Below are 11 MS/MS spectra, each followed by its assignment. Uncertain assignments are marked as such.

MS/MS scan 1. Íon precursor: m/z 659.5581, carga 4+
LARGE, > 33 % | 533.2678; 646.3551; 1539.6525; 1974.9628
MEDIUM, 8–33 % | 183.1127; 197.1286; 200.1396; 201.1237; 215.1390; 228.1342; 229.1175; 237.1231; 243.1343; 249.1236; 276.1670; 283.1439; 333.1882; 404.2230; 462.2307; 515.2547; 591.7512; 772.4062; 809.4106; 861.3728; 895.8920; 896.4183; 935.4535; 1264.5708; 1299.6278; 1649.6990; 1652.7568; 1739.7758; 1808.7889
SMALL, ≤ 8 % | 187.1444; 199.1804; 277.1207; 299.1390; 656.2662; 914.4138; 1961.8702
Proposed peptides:
  FEVNISELPDEIDISSYIEQTR with a calcium ion in place of two protons (+37.947 Da); the site is not settled: weak, 40%
  another sequence or form: weak, 60%
Identified fragments: 183.1127 internal IS-H2O, 200.1396 internal NI-CO, 201.1237 internal IS, 215.1390 internal EL-CO, 228.1342 internal NI, 229.1175 internal EV, 243.1343 internal EL, 249.1236 a2, 276.1670 y2, 277.1207 b2, 404.2230 y3, 515.2547 y4-H2O, 533.2678 y4, 646.3551 y5, 809.4106 y6, 1539.6525 b13, 1652.7568 b14, 1739.7758 b15, 1808.7889 b16-H2O

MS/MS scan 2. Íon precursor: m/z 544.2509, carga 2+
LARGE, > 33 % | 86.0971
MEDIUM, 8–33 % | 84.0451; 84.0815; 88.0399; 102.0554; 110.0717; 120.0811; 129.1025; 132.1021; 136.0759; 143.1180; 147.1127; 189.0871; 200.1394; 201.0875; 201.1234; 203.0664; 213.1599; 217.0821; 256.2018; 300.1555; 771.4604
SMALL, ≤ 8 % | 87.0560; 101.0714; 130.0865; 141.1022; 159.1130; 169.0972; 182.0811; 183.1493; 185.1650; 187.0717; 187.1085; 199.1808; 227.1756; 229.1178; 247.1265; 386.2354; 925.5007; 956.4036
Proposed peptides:
  KYEFGESDL: very weak, 35%
  another sequence or form: moderate, 65%
Identified fragments: 84.0451 imm(E-H2O), 84.0815 imm(K-NH3), 86.0971 imm(L/I), 88.0399 imm(D), 102.0554 imm(E), 120.0811 imm(F), 132.1021 y1, 136.0759 imm(Y), 229.1178 y2-H2O, 247.1265 y2, 956.4036 b8

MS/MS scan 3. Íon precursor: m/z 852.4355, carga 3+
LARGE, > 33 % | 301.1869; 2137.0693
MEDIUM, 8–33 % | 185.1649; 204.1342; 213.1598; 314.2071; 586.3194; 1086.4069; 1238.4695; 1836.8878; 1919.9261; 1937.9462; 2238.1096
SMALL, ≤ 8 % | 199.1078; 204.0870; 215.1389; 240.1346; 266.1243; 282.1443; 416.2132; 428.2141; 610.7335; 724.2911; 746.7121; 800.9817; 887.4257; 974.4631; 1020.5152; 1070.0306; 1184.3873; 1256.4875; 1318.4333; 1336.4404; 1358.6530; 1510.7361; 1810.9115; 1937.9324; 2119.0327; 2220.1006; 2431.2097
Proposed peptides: no reliable match

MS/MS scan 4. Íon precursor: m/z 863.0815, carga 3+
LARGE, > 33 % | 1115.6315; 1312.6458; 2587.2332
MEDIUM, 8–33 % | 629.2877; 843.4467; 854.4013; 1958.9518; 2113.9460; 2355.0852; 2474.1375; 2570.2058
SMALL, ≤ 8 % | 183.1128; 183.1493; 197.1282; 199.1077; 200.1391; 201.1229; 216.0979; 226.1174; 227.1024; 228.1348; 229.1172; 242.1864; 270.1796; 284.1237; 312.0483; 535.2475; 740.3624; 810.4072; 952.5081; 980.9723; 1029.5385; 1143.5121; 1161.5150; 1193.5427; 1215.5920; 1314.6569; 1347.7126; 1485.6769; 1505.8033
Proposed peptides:
  GPGPPEPQEGNTLPGEWPWQASVR via the M+1 peak: strong, 90%
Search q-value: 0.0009; Taxon: Mus musculus; Residues whose order the peaks leave open: G1-E6, P7-T12, G15-E16, P18-R24
Identified fragments: 535.2475 b6, 843.4467 y7, 1029.5385 y8, 1143.5121 b12-H2O, 1161.5150 b12, 1215.5920 y10, 1312.6458 y11

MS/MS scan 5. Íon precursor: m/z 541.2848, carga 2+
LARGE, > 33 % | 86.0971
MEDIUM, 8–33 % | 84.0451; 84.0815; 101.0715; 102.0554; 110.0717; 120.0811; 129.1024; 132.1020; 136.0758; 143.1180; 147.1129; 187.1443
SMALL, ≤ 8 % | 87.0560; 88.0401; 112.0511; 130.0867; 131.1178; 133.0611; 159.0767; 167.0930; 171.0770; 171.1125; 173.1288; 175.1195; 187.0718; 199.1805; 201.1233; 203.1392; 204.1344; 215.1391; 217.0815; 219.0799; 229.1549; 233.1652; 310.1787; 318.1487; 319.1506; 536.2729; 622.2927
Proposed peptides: unidentified

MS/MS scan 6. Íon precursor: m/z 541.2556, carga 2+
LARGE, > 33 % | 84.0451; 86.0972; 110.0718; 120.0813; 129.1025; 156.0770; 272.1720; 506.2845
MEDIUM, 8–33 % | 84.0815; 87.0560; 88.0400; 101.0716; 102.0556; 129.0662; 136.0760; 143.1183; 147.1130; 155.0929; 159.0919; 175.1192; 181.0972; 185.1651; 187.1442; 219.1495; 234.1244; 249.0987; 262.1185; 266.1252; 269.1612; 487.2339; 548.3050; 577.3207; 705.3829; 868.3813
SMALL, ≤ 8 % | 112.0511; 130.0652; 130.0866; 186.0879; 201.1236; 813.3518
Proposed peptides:
  HQAFEAELH: weak, 40%
  another sequence or form: weak, 60%
Identified fragments: 84.0451 imm(E-H2O), 86.0972 imm(L/I), 101.0716 imm(Q), 102.0556 imm(E), 110.0718 imm(H), 120.0813 imm(F), 156.0770 y1, 249.0987 b2-NH3, 266.1252 b2, 269.1612 y2, 813.3518 b7

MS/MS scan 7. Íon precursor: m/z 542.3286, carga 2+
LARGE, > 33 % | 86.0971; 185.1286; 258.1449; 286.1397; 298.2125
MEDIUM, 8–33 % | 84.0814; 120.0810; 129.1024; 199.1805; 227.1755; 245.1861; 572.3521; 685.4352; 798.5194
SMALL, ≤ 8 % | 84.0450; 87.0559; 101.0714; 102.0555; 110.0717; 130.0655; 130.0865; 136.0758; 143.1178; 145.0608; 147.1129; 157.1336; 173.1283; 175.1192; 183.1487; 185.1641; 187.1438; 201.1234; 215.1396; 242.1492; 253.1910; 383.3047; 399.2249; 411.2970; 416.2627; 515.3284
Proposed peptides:
  [Carbamidomethyl]-DLILGVLQR: weak, 55%
  D[Carbamidomethyl]LILGVLQR: very weak, 15%
  another sequence or form: very weak, 30%
Identified fragments, assuming the first: 84.0450 imm(Q-NH3), 86.0971 imm(L/I), 101.0714 imm(Q), 145.0608 a1, 175.1192 y1, 199.1805 internal LI-CO, 227.1755 internal LI, 242.1492 internal LQ, 258.1449 a2, 286.1397 b2, 399.2249 b3, 416.2627 y3, 515.3284 y4, 572.3521 y5, 685.4352 y6, 798.5194 y7

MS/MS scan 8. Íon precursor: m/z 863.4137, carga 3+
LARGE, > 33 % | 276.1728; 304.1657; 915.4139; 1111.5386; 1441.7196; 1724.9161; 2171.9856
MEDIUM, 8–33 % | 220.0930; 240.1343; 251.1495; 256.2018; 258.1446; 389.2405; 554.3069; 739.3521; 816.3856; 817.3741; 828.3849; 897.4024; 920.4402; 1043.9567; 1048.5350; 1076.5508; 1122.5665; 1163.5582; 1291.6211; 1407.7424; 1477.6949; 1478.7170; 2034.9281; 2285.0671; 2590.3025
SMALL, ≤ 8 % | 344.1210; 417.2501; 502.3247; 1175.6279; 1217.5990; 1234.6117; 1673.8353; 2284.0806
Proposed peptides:
  [Carbamidomethyl]-FVIHC[Carbamidomethyl]NSPVWGADKC[Carbamidomethyl]EELLEK: moderate, 70%
  another sequence or form: very weak, 30%
Identified fragments: 251.1495 internal IH, 258.1446 y2-H2O, 276.1728 a2, 304.1657 b2, 389.2405 y3, 417.2501 b3, 502.3247 y4, 554.3069 b4, 739.3521 y12 2+, 828.3849 b6, 897.4024 b7-H2O, 915.4139 b7, 920.4402 y7, 1043.9567 b17 2+, 1048.5350 y8, 1111.5386 b9, 1163.5582 y9, 1234.6117 y10, 1291.6211 y11, 1477.6949 y12, 1673.8353 y14, 2034.9281 y17, 2171.9856 y18, 2285.0671 y19

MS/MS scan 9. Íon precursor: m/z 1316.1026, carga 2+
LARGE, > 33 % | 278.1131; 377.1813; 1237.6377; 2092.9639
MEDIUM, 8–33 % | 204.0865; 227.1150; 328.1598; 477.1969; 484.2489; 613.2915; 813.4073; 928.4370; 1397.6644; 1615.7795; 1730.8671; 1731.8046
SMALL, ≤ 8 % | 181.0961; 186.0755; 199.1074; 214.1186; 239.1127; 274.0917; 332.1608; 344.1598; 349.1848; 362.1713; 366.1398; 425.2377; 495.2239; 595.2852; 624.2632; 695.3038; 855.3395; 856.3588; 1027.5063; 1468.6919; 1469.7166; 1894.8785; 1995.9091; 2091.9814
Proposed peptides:
  YNVYPTYDFAC[Carbamidomethyl]PIVDSIEGVTHA: very strong, 99%
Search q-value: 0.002; Taxon: Mus musculus; Peptide ends: one end was not made by the enzyme; Residues whose order the peaks leave open: Y1-N2, P5-D8, P12-I13, S16-I17, G19-V20, H22-A23
Identified fragments: 181.0961 internal PT-H2O, 199.1074 internal PT, 214.1186 internal NV, 227.1150 y2, 239.1127 internal TH, 278.1131 b2, 328.1598 y3, 344.1598 internal YPT-H2O, 349.1848 a3, 362.1713 internal YPT, 377.1813 b3, 425.2377 internal PIVD, 477.1969 internal PTYD, 484.2489 y5, 595.2852 y6-H2O, 613.2915 y6, 624.2632 internal PTYDF, 695.3038 internal PTYDFA, 813.4073 y8, 928.4370 y9, 1027.5063 y10, 1237.6377 y12, 1397.6644 y13, 1468.6919 y14, 1615.7795 y15, 2091.9814 y19

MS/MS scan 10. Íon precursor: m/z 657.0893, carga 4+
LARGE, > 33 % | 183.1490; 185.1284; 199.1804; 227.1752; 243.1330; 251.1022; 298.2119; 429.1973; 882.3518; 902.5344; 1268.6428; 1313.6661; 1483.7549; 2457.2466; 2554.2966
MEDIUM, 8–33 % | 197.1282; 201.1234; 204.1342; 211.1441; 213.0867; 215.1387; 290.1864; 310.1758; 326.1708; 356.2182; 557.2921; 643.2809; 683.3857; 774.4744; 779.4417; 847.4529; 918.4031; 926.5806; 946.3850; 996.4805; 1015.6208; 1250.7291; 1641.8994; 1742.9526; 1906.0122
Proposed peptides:
  [Carbamidomethyl]-APDELHYTYLDTFGRPVIVAYK: very weak, 15%
  APDELH[Carbamidomethyl]YTYLDTFGRPVIVAYK: very weak, 10%
  APD[Carbamidomethyl]ELHYTYLDTFGRPVIVAYK: very weak, 5%
  another sequence or form: moderate, 70%
Identified fragments, assuming the first: 310.1758 y2, 683.3857 y12 2+, 1250.7291 y11, 1641.8994 y14, 1742.9526 y15, 1906.0122 y16

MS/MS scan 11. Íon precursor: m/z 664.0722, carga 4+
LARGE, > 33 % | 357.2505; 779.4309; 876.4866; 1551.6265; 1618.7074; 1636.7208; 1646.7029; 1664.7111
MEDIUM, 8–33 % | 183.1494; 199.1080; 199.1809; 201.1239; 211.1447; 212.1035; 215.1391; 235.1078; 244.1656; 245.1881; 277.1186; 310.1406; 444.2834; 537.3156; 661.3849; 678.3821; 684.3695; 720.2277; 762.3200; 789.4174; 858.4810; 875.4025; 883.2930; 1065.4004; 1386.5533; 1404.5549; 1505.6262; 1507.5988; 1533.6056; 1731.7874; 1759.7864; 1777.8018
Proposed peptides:
  ESVSYLESQQNTFLIPTSFSPLK, carrying a calcium ion in place of two protons (+37.947 Da) at an undetermined site: weak, 40%
  another sequence or form: weak, 60%
Identified fragments: 183.1494 internal IP-CO, 199.1080 internal PT, 211.1447 internal IP, 235.1078 internal SF, 357.2505 y3, 444.2834 y4, 678.3821 y6, 779.4309 y7, 858.4810 y8-H2O, 876.4866 y8, 1386.5533 b12-H2O, 1404.5549 b12, 1533.6056 b13-H2O, 1551.6265 b13, 1636.7208 a14, 1646.7029 b14-H2O, 1664.7111 b14, 1759.7864 b15-H2O, 1777.8018 b15

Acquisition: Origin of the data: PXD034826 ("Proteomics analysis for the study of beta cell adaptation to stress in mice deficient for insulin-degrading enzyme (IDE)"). Organism of origin: Mus musculus. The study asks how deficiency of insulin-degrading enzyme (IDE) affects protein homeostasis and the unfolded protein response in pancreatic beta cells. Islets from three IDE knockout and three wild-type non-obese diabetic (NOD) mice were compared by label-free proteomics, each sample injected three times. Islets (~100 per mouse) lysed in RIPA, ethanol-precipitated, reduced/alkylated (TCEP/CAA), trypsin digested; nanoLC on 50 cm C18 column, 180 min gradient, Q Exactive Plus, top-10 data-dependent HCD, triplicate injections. The protease used was trypsin. Processing: isotope clusters collapsed and converted to charge 1; other peaks left as measured.